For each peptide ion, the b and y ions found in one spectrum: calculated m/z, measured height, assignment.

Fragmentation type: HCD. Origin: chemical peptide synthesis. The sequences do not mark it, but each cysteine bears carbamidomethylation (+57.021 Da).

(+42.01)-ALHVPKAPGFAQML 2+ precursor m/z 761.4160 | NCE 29
1) 132.102, int 0.04 "y1"
2) 227.139, int 0.01 "b2"
3) 263.142, int 0.16 "y2"
4) 364.198, int 1.00 "b3"
5) 391.201, int 0.05 "y3"
6) 462.238, int 0.02 "y4"
7) 463.266, int 0.92 "b4"
8) 530.801, int 0.04 "b10²⁺"
9) 560.319, int 0.02 "b5"
10) 566.319, int 0.10 "b11²⁺"
11) 630.348, int 0.60 "b12²⁺"
12) 648.350, int 0.08 "y12²⁺"
13) 688.414, int 0.02 "b6"
14) 695.869, int 0.34 "b13²⁺"
15) 704.892, int 0.05 "y13²⁺"
16) 759.451, int 0.12 "b7"
17) 763.381, int 0.28 "y7"
18) 834.418, int 0.07 "y8"
19) 913.525, int 0.02 "b9"
20) 962.513, int 0.02 "y9"
21) 1059.566, int 0.75 "y10"
22) 1060.594, int 0.33 "b10"
23) 1131.631, int 0.09 "b11"
24) 1158.634, int 0.13 "y11"
25) 1259.690, int 0.08 "b12"
26) 1295.693, int 0.01 "y12"

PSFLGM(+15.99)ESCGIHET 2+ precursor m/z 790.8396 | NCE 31
1) 120.066, int 0.05 "y1"
2) 185.092, int 0.54 "b2"
3) 332.160, int 1.00 "b3"
4) 386.167, int 0.74 "y3"
5) 445.245, int 0.25 "b4"
6) 499.251, int 0.05 "y4"
7) 502.266, int 0.04 "b5"
8) 556.273, int 0.13 "y5"
9) 568.721, int 0.03 "y10²⁺"
10) 625.263, int 0.06 "y11²⁺"
11) 666.789, int 0.35 "b12²⁺"
12) 698.797, int 0.08 "y12²⁺"
13) 716.303, int 0.13 "y6"
14) 731.310, int 0.24 "b13²⁺"
15) 778.344, int 0.08 "b7"
16) 803.335, int 0.25 "y7"
17) 932.378, int 0.21 "y8"
18) 1079.413, int 0.11 "y9"
19) 1082.428, int 0.08 "b10"
20) 1136.435, int 0.69 "y10"
21) 1195.512, int 0.17 "b11"
22) 1249.519, int 0.22 "y11"
23) 1332.571, int 0.11 "b12"
24) 1396.587, int 0.09 "y12"
25) 1483.619, int 0.08 "y13"

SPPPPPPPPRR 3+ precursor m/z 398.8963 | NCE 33
1) 175.119, int 0.27 "y1"
2) 185.092, int 0.35 "b2"
3) 263.166, int 0.10 "y4²⁺"
4) 282.145, int 0.06 "b3"
5) 311.693, int 0.47 "y5²⁺"
6) 360.219, int 1.00 "y6²⁺"
7) 408.746, int 0.95 "y7²⁺"
8) 428.273, int 0.04 "y3"
9) 457.272, int 0.54 "y8²⁺"
10) 505.798, int 0.16 "y9²⁺"
11) 525.326, int 0.14 "y4"
12) 622.378, int 0.32 "y5"
13) 719.431, int 0.34 "y6"
14) 816.484, int 0.27 "y7"
15) 913.537, int 0.03 "y8"

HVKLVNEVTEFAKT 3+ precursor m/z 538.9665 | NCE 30
1) 120.066, int 0.51 "y1"
2) 237.135, int 0.31 "b2"
3) 248.160, int 0.51 "y2"
4) 289.195, int 0.09 "b5²⁺"
5) 319.198, int 0.18 "y3"
6) 346.216, int 0.08 "b6²⁺"
7) 348.682, int 0.08 "y6²⁺"
8) 365.230, int 0.05 "b3"
9) 398.216, int 0.04 "y7²⁺"
10) 410.737, int 0.60 "b7²⁺"
11) 460.272, int 0.45 "b8²⁺"
12) 466.266, int 0.33 "y4"
13) 478.314, int 0.10 "b4"
14) 510.795, int 0.19 "b9²⁺"
15) 575.317, int 0.66 "b10²⁺"
16) 577.382, int 0.23 "b5"
17) 595.309, int 0.28 "y5"
18) 625.835, int 0.04 "y11²⁺"
19) 648.851, int 0.21 "b11²⁺"
20) 684.370, int 0.15 "b12²⁺"
21) 689.882, int 0.05 "y12²⁺"
22) 691.425, int 0.08 "b6"
23) 696.356, int 1.00 "y6"
24) 739.417, int 0.08 "y13²⁺"
25) 748.417, int 0.05 "b13²⁺"
26) 795.425, int 0.27 "y7"
27) 820.468, int 0.22 "b7"
28) 919.536, int 0.09 "b8"
29) 924.467, int 0.10 "y8"
30) 1038.510, int 0.07 "y9"
31) 1149.626, int 0.08 "b10"

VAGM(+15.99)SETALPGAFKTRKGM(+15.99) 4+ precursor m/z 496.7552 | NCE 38
1) 166.053, int 0.11 "y1"
2) 171.113, int 0.12 "b2"
3) 223.075, int 0.02 "y2"
4) 228.134, int 0.06 "b3"
5) 351.170, int 0.03 "y3"
6) 368.710, int 0.03 "y6²⁺"
7) 370.203, int 0.21 "y10³⁺"
8) 375.170, int 0.05 "b4"
9) 442.245, int 0.06 "y7²⁺"
10) 462.202, int 0.02 "b5"
11) 465.259, int 0.01 "y13³⁺"
12) 477.763, int 0.10 "y8²⁺"
13) 506.274, int 0.27 "y9²⁺"
14) 507.271, int 0.08 "y4"
15) 554.800, int 1.00 "y10²⁺"
16) 591.244, int 0.01 "b6"
17) 608.318, int 0.14 "y5"
18) 611.342, int 0.07 "y11²⁺"
19) 646.861, int 0.02 "y12²⁺"
20) 692.292, int 0.03 "b7"
21) 697.385, int 0.02 "y13²⁺"
22) 736.413, int 0.11 "y6"
23) 763.329, int 0.05 "b8"
24) 883.482, int 0.07 "y7"
25) 954.519, int 0.02 "y8"
26) 1011.540, int 0.06 "y9"
27) 1108.593, int 0.06 "y10"

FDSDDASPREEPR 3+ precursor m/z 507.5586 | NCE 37
1) 175.119, int 0.15 "y1"
2) 263.103, int 0.15 "b2"
3) 272.172, int 1.00 "y2"
4) 392.209, int 0.07 "y6²⁺"
5) 401.214, int 0.04 "y3"
6) 435.725, int 0.04 "y7²⁺"
7) 471.244, int 0.45 "y8²⁺"
8) 528.757, int 0.31 "y9²⁺"
9) 530.257, int 0.04 "y4"
10) 586.271, int 0.09 "y10²⁺"
11) 629.787, int 0.58 "y11²⁺"
12) 687.300, int 0.42 "y12²⁺"

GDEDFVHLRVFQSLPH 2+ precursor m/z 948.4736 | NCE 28
1) 156.077, int 0.18 "y1"
2) 253.130, int 1.00 "y2"
3) 366.214, int 0.03 "y3"
4) 417.125, int 0.01 "b4"
5) 453.246, int 0.04 "y4"
6) 564.194, int 0.02 "b5"
7) 581.304, int 0.02 "y5"
8) 617.346, int 0.04 "y10²⁺"
9) 658.325, int 0.02 "b11²⁺"
10) 663.262, int 0.02 "b6"
11) 722.354, int 0.05 "b12²⁺"
12) 728.373, int 0.02 "y6"
13) 740.415, int 0.08 "y12²⁺"
14) 765.870, int 0.15 "b13²⁺"
15) 797.928, int 0.02 "y13²⁺"
16) 800.321, int 0.03 "b7"
17) 822.412, int 0.10 "b14²⁺"
18) 827.441, int 0.01 "y7"
19) 862.449, int 0.12 "y14²⁺"
20) 870.939, int 0.08 "b15²⁺"
21) 913.405, int 0.03 "b8"
22) 983.542, int 0.04 "y8"
23) 1069.506, int 0.02 "b9"
24) 1096.626, int 0.04 "y9"
25) 1168.575, int 0.02 "b10"
26) 1233.685, int 0.07 "y10"
27) 1315.643, int 0.03 "b11"
28) 1332.754, int 0.01 "y11"
29) 1443.702, int 0.03 "b12"
30) 1530.734, int 0.03 "b13"
31) 1643.818, int 0.33 "b14"

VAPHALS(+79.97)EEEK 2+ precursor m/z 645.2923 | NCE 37
1) 147.113, int 1.00 "y1"
2) 171.113, int 0.53 "b2"
3) 276.155, int 0.96 "y2"
4) 405.224, int 0.22 "b4"
5) 476.262, int 0.27 "b5"
6) 534.241, int 0.32 "y4"
7) 560.240, int 0.15 "y9²⁺"
8) 589.346, int 0.11 "b6"
9) 701.239, int 0.06 "y5"
10) 885.360, int 0.16 "y7"

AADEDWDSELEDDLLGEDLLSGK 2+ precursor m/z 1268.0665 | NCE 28
1) 143.081, int 0.05 "b2"
2) 204.134, int 0.21 "y2"
3) 258.108, int 0.10 "b3"
4) 291.166, int 0.64 "y3"
5) 404.250, int 0.26 "y4"
6) 502.178, int 0.39 "b5"
7) 517.334, int 0.25 "y5"
8) 632.361, int 0.31 "y6"
9) 688.257, int 0.10 "b6"
10) 761.404, int 0.09 "y7"
11) 803.284, int 0.28 "b7"
12) 818.425, int 1.00 "y8"
13) 890.316, int 0.06 "b8"
14) 931.509, int 0.42 "y9"
15) 1019.359, int 0.22 "b9"
16) 1044.594, int 0.17 "y10"
17) 1132.443, int 0.07 "b10"
18) 1159.620, int 0.22 "y11"
19) 1274.647, int 0.44 "y12"
20) 1403.690, int 0.39 "y13"
21) 1516.774, int 0.38 "y14"
22) 1645.817, int 0.08 "y15"
23) 1732.849, int 0.23 "y16"
24) 1847.876, int 0.18 "y17"

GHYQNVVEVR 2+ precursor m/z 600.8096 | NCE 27
1) 175.119, int 0.08 "y1"
2) 195.088, int 1.00 "b2"
3) 274.187, int 0.25 "y2"
4) 358.151, int 0.33 "b3"
5) 403.230, int 0.08 "y3"
6) 486.210, int 0.09 "b4"
7) 502.298, int 0.13 "y4"
8) 503.769, int 0.01 "y8²⁺"
9) 572.299, int 0.18 "y9²⁺"
10) 600.253, int 0.09 "b5"
11) 699.321, int 0.07 "b6"
12) 715.410, int 0.22 "y6"
13) 798.389, int 0.04 "b7"
14) 843.468, int 0.39 "y7"
15) 927.432, int 0.07 "b8"
16) 1006.532, int 0.81 "y8"
17) 1026.500, int 0.02 "b9"